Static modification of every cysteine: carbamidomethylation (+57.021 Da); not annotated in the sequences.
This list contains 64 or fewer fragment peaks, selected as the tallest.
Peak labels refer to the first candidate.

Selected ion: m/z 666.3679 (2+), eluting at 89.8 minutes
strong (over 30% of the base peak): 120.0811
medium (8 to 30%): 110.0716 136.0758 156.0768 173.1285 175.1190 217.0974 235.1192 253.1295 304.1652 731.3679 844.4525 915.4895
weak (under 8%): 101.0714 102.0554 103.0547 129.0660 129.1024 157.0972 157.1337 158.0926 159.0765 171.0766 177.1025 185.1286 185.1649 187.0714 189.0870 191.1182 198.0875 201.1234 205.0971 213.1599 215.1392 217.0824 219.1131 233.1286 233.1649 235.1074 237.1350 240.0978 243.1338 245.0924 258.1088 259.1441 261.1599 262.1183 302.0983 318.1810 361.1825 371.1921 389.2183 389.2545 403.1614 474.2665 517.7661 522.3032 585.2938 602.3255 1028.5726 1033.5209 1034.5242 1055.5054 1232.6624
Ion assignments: 101.0714: Imm-Q; 102.0554: Imm-E; 120.0811: Imm-F; 129.1024: a2; 157.0972: b2; 157.1337: IA-CO internal; 158.0926: y1-NH3; 159.0765: GE-CO internal; 175.1190: y1; 177.1025: GF-CO internal; 185.1286: IA internal; 187.0714: GE internal; 205.0971: GF internal; 215.1392: LE-CO internal; 233.1649: FI-CO internal; 240.0978: EQ-H2O internal; 243.1338: LE internal; 258.1088: EQ internal; 261.1599: FI internal; 304.1652: b3; 318.1810: GFI internal; 361.1825: y3; 371.1921: LEQ internal; 389.2183: GFIA internal; 474.2665: y4; 585.2938: y5-NH3; 602.3255: y5; 731.3679: y6; 844.4525: y7; 915.4895: y8; 1028.5726: b10; 1232.6624: y11
Possible peptides:
1. VGFIALEQIGER (99%)
Molecular formula: C60H98N16O18
Monoisotopic mass: 1330.7245 Da
Explained intensity: 60%
Backbone bonds with an ion: 11 of 11
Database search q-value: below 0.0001
Observed mass: 1330.721 Da
Order taken from the database: none

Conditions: Species of origin: Staphylococcus aureus. Conditions of this sample: strain: SA191REV (sequence type 239); material: cells; medium: LB. enzyme=trypsin. Data acquired on Q Exactive HF.